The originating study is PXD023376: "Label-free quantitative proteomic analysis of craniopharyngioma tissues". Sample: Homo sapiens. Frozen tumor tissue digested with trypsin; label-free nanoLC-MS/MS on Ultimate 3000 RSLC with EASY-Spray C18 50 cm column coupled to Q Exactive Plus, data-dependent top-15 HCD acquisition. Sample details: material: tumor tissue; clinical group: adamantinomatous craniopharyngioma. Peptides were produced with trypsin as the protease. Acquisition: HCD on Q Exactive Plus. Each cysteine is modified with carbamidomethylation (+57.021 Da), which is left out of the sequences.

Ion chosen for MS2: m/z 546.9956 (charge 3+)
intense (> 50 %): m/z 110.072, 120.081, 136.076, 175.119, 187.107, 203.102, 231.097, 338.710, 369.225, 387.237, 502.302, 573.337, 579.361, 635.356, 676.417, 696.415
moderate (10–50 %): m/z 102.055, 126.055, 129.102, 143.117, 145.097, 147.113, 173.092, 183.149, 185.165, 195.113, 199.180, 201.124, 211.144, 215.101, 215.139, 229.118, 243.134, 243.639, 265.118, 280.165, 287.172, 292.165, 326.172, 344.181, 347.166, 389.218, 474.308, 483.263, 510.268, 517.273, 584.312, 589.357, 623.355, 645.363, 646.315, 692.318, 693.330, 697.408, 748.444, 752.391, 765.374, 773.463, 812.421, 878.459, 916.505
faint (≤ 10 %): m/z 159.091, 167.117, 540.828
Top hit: GLPPPPPPLPPPLPPR
How sure: probable
Calculated mass: 1637.9657 Da | Mass error: -0.5 ppm | Explained intensity: 31% | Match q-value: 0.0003 | Neutral mass: 1637.965 Da | Order not fixed by the main ion series: G1-P5, P7-L9, P12-L13
Identified fragments:
143.12	a2
175.12	y1
292.17	PPP internal
338.71	y6++
369.23	y3
387.24	y7++
389.22	PPPP internal
502.30	PPPPL internal
540.83	y10++
579.36	y5
589.36	y11++
676.42	y6
773.46	y7